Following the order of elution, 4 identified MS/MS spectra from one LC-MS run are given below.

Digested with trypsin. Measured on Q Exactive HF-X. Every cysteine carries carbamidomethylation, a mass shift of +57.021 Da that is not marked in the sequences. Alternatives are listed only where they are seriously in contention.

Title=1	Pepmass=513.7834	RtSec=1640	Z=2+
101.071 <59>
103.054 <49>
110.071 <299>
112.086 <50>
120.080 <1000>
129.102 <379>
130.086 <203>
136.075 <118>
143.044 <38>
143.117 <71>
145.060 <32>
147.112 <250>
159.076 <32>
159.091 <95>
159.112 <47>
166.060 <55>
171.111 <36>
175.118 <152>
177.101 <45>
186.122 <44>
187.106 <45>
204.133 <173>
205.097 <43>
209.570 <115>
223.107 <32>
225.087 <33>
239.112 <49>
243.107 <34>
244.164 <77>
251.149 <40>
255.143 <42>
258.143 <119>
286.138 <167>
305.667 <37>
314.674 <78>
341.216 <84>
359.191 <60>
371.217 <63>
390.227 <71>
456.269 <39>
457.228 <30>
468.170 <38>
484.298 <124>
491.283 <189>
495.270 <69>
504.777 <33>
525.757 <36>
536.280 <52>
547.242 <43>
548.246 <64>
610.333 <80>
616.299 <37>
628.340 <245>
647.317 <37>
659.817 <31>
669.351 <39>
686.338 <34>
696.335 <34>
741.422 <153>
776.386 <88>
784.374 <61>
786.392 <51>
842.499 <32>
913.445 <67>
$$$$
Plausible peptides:
* N(deam)GIIHTSVGK (confidence 99%)
Precursor error: +1.6 ppm
Explained intensity: 45%
Cleavages seen: 7 of 9
Peak assignments: 110.071 = H immonium; 129.102 = y1-H2O; 130.086 = y1-NH3; 145.060 = a2; 147.112 = y1; 186.122 = y2-H2O; 187.106 = y2-NH3; 204.133 = y2; 258.143 = a3; 286.138 = b3; 305.667 = y6-H2O^2; 314.674 = y6^2; 371.217 = y7^2; 390.227 = y4; 456.269 = y9^2; 491.283 = y5; 504.777 = parent-H2O^2; 536.280 = b5; 610.333 = y6-H2O; 628.340 = y6; 741.422 = y7

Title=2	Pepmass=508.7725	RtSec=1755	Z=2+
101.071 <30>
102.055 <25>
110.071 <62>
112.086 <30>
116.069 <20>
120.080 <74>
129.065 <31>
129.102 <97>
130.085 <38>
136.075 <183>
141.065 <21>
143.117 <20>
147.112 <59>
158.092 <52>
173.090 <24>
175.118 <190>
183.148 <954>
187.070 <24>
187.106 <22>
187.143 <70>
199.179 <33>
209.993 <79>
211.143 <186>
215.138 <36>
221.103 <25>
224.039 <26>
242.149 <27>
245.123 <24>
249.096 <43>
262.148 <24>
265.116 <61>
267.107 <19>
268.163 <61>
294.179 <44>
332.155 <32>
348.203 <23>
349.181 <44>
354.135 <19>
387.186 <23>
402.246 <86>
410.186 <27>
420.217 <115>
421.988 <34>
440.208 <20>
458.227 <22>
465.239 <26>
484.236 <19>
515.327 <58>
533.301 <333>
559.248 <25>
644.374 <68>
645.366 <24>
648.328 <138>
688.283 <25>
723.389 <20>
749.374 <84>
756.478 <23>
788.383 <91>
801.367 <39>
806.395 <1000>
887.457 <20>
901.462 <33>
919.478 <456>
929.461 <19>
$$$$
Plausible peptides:
* PLGTDLASSR (confidence 99%)
Precursor error: +0.6 ppm
Explained intensity: 69%
Cleavages seen: 9 of 9
Peak assignments: 112.086 = R-NH3 immonium; 158.092 = y1-NH3; 175.118 = y1; 183.148 = a2; 211.143 = b2; 245.123 = y2-NH3; 262.148 = y2; 268.163 = b3; 332.155 = y3-NH3; 349.181 = y3; 387.186 = internal LGTD; 420.217 = y4; 484.236 = b5; 533.301 = y5; 648.328 = y6; 749.374 = y7; 788.383 = y8-H2O; 806.395 = y8; 901.462 = y9-H2O; 919.478 = y9

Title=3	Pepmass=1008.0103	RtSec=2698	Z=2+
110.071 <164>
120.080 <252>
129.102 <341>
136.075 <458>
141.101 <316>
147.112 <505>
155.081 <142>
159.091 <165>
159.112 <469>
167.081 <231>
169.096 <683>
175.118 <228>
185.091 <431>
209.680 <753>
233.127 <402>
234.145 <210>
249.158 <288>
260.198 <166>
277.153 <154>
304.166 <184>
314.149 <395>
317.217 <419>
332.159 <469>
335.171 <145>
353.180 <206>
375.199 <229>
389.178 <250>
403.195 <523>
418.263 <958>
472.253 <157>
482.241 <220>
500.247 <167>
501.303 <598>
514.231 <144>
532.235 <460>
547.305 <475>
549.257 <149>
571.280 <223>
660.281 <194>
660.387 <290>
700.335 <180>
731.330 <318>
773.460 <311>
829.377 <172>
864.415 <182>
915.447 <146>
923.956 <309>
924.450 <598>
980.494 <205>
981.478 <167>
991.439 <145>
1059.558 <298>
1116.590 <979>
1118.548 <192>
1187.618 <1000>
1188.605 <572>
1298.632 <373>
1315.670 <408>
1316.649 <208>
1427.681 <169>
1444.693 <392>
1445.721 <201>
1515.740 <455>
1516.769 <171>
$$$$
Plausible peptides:
* PAPSFAEQAGGNDLLETGIK (confidence 99%)
Precursor error: +2.6 ppm
Explained intensity: 58%
Cleavages seen: 14 of 19
Peak assignments: 120.080 = F immonium; 129.102 = y1-H2O; 141.101 = a2; 147.112 = y1; 167.081 = internal PS-H2O; 169.096 = b2; 185.091 = internal PS; 260.198 = y2; 314.149 = internal PSF-H2O; 317.217 = y3; 332.159 = internal PSF; 335.171 = b4-H2O; 353.180 = b4; 403.195 = internal APSF; 418.263 = y4; 472.253 = a5; 482.241 = b5-H2O; 500.247 = b5; 532.235 = internal PSFAE; 547.305 = y5; 571.280 = b6; 660.387 = y6; 915.447 = y18-NH3^2; 923.956 = y18^2; 924.450 = y18^2+i; 1059.558 = y10; 1116.590 = y11; 1187.618 = y12; 1315.670 = y13; 1427.681 = y14-NH3; 1515.740 = y15

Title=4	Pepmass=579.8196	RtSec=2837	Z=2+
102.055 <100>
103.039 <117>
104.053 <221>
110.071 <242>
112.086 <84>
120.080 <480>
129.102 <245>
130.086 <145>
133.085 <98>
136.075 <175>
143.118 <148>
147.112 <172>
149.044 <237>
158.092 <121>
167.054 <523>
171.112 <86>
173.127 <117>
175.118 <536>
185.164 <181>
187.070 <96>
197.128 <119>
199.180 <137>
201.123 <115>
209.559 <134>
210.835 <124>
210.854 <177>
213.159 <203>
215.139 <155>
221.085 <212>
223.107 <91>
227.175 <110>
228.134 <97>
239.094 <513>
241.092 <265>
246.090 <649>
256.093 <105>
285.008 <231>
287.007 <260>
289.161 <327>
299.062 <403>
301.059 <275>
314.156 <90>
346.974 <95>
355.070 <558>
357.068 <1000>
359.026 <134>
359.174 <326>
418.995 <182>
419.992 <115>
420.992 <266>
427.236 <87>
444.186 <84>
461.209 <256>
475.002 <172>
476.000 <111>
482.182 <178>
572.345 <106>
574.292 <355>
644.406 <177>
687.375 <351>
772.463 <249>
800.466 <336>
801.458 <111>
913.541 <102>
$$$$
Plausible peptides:
* MNILIIGN(deam)GGR (confidence 95%)
Precursor error: +1.7 ppm
Explained intensity: 26%
Cleavages seen: 7 of 10
Peak assignments: 104.053 = M immonium; 112.086 = R-NH3 immonium; 158.092 = y1-NH3; 175.118 = y1; 246.090 = b2; 289.161 = y3; 359.174 = b3; 444.186 = y5-NH3; 461.209 = y5; 574.292 = y6; 687.375 = y7; 800.466 = y8; 913.541 = y9